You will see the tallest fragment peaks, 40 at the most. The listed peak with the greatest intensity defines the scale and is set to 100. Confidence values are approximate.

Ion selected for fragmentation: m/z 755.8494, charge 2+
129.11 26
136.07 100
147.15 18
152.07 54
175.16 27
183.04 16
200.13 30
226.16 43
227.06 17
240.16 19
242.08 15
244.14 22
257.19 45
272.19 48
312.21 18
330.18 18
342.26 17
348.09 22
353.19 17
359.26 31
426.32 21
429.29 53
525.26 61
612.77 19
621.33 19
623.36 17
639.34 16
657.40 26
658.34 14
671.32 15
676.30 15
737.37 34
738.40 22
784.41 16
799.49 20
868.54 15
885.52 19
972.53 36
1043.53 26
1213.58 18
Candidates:
* AQGLASTSTAPS(ph)PSR (confidence 95%)
Cleavages seen: 5 of 14
Protein's organism: Mus musculus
Observed mass: 1509.684 Da
Order not fixed by the main ion series: A1-Q2, L4-A10, P11-S12, P13-S14
Peak annotations:
129.11 26 ?
136.07 100 ?
147.15 18 ?
152.07 54 ?
175.16 27 y1+
183.04 16 b2-NH3+
200.13 30 b2+
226.16 43 ?
227.06 17 ?
240.16 19 b3-NH3+
242.08 15 ?
244.14 22 y2-H2O+
257.19 45 b3+
272.19 48 ?
312.21 18 ?
330.18 18 ?
342.26 17 a4+ or y3-NH3+
348.09 22 ?
353.19 17 b4-NH3+
359.26 31 y3+
426.32 21 ?
429.29 53 ?
525.26 61 y5-H3PO4+
612.77 19 ?
621.33 19 ?
623.36 17 y5+
639.34 16 ?
657.40 26 ?
658.34 14 ?
671.32 15 y14-H3PO4++
676.30 15 y6-H2O+
737.37 34 ?
738.40 22 ?
784.41 16 y8-H3PO4+
799.49 20 b9-H2O+
868.54 15 ?
885.52 19 y9-H3PO4+
972.53 36 y10-H3PO4+
1043.53 26 y11-H3PO4+
1213.58 18 y13-H3PO4+

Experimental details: Species sampled: Mus musculus. Measured on Orbitrap Fusion Lumos. Fragment tolerance: 0.5 m/z.